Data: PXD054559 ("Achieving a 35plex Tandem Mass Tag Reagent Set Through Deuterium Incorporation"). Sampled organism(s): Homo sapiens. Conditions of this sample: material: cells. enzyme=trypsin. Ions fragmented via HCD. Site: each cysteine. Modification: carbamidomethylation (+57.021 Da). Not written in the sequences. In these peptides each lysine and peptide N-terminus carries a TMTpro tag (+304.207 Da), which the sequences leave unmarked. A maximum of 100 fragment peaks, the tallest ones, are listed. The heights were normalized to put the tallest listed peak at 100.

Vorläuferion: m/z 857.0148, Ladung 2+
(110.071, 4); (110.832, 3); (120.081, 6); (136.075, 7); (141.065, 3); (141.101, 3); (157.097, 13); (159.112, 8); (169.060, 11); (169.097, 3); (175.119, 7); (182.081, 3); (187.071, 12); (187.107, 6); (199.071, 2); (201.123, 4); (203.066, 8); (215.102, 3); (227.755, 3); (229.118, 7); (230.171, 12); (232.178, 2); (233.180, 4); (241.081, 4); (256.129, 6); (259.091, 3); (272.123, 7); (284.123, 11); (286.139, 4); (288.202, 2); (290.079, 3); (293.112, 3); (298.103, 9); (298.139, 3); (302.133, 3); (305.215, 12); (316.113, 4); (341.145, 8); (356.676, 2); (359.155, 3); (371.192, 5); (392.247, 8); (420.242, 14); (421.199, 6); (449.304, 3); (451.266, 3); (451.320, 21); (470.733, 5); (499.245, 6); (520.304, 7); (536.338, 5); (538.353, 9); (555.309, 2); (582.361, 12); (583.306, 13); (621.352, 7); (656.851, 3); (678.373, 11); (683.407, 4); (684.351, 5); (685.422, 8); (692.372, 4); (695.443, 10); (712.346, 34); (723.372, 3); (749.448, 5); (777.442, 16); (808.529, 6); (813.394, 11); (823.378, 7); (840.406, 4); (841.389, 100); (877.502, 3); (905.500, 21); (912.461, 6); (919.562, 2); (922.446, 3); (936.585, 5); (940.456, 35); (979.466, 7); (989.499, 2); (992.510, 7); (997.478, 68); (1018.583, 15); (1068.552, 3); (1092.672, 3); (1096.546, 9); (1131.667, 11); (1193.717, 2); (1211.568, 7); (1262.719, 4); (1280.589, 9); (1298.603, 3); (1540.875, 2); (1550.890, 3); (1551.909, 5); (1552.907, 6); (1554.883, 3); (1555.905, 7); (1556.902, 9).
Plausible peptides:
- SQTGVQILMK (confidence 0.99)
Modified residues: only the fixed ones | Molecular formula: C63[13C]14H135N15[15N]4O21S | Calculated monoisotopic mass: 1712.0152 Da | Mass error: -0.1 ppm | Share of listed intensity explained: 22% | Cleavages seen: 9 of 9 | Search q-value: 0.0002 | From protein: Box C/D snoRNA protein 1 (ZNHIT6, Q9NWK9) | Residues: 397-406 | Taxon: Homo sapiens | Precursor neutral mass: 1712.015 Da | Order not shown by the fragments: none
Annotation: 305.22 intact tag, 392.25 b1, 451.32 y1, 520.30 b2, 582.36 y2, 621.35 b3, 678.37 b4, 695.44 y3, 749.45 a5, 777.44 b5, 808.53 y4, 877.50 a6, 905.50 b6, 919.56 y5-NH3, 936.59 y5, 1018.58 b7, 1092.67 y7, 1131.67 b8, 1193.72 y8, 1262.72 b9